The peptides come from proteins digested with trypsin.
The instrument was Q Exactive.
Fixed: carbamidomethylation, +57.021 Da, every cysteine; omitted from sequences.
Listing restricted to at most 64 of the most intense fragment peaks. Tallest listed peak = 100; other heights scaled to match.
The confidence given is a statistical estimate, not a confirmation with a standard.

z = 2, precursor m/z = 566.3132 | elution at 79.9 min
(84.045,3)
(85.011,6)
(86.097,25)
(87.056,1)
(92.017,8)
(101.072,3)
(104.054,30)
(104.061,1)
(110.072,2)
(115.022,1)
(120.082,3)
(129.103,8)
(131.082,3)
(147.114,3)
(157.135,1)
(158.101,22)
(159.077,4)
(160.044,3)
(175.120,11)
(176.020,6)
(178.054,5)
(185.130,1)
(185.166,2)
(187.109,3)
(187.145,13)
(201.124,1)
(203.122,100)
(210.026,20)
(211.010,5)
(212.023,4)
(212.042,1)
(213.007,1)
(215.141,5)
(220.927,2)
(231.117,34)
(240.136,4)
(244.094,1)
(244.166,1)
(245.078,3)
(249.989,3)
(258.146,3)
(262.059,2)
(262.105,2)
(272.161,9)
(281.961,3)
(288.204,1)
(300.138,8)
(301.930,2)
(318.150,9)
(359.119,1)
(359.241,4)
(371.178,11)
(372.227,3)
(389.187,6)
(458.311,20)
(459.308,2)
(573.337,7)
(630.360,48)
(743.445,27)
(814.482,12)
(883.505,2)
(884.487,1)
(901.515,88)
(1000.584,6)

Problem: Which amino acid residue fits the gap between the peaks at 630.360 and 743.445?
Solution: They sit 113.085 apart, and that matches leucine or isoleucine (L/I) (residue mass 113.084).

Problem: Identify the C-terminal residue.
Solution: Residue: arginine (R).

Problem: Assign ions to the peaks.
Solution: {"86.10": "immonium L/I", "104.05": "immonium M", "131.08": "internal-SA-CO", "157.14": "internal-AI-CO", "159.08": "internal-SA", "175.12": "y1", "185.13": "internal-AI", "187.11": "internal-VS", "203.12": "a2", "231.12": "b2", "240.14": "internal-VSA-H2O", "258.15": "internal-VSA", "272.16": "internal-SAI", "288.20": "y2", "300.14": "b3-H2O", "318.15": "b3", "359.24": "y3", "371.18": "b4-H2O", "372.23": "y7++", "389.19": "b4", "458.31": "y4", "573.34": "y5", "630.36": "y6", "743.45": "y7", "814.48": "y8", "883.51": "y9-H2O", "884.49": "y9-NH3", "901.52": "y9", "1000.58": "y10"}

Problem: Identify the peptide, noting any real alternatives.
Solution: MVSAIGDVALR
ID confidence: 0.99

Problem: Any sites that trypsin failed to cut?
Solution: Missed cleavages: none.

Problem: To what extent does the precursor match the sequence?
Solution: A theoretical m/z of 566.3132 puts the error at +0.1 ppm.